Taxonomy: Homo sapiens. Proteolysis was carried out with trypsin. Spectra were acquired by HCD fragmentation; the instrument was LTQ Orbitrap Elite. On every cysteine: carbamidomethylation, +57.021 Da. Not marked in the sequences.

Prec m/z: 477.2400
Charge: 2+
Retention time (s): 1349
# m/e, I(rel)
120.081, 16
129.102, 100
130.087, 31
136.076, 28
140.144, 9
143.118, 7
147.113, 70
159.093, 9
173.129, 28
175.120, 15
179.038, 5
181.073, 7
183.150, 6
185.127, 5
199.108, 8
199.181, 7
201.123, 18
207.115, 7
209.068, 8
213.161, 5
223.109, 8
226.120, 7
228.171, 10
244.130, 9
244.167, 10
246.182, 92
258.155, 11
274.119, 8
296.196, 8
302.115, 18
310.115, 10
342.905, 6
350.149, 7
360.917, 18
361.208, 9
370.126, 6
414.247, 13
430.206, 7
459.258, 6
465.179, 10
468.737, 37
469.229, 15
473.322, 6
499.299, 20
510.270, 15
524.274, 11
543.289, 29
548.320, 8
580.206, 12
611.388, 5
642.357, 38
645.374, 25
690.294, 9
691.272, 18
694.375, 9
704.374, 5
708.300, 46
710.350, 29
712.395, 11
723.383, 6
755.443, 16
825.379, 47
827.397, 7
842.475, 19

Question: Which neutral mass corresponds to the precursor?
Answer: It comes to 952.465 Da, via (m/z − 1.00728) × 2.

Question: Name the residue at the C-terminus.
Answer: The residue is lysine (K).

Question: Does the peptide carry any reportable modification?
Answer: Nope.

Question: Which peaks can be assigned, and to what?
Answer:
y1-H2O: 129.102
y1-NH3: 130.087
immonium Y: 136.076
y1: 147.113
immonium W: 159.093
b2-H2O: 226.120
y2-H2O: 228.171
b2: 244.130
y2: 246.182
y3: 361.208
b3: 430.206
DWY internal: 465.179
y4: 524.274
DWYD internal: 580.206
b5-H2O: 690.294
b5-NH3: 691.272
b5: 708.300
y5: 710.350
y6: 825.379

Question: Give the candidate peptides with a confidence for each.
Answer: KDWYDVK - firm

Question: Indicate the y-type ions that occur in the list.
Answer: y1, y2, y3, y4, y5 and y6.